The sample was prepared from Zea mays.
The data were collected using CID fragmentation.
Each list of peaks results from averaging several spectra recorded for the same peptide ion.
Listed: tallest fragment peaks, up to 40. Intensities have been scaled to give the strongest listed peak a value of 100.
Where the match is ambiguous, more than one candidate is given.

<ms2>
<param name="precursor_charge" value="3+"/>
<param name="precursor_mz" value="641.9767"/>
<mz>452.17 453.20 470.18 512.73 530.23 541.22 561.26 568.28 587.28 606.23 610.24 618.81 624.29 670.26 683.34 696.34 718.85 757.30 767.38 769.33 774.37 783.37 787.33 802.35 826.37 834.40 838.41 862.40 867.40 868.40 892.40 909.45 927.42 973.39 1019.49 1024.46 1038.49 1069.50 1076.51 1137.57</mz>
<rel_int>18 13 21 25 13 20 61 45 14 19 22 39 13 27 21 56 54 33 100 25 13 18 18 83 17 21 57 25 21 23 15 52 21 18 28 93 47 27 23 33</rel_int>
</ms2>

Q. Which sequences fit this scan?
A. EGATEAEVVEAAAQANAHR (confidence 0.99)

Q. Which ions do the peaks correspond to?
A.
568.28: y5
696.34: y6 +Q
767.38: y7 +A
838.41: y8 +A
909.45: y9 +A
1038.49: y10 +E
1137.57: y11 +V
618.81: y12(2+) +V
683.34: y13(2+) +E
718.85: y14(2+) +A
783.37: y15(2+) +E
787.33: b8
774.37: y15-H2O(2+)
470.18: b5-H2O
541.22: b6-H2O
670.26: b7-H2O
769.33: b8-H2O
868.40: b9-H2O

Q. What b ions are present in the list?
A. b8.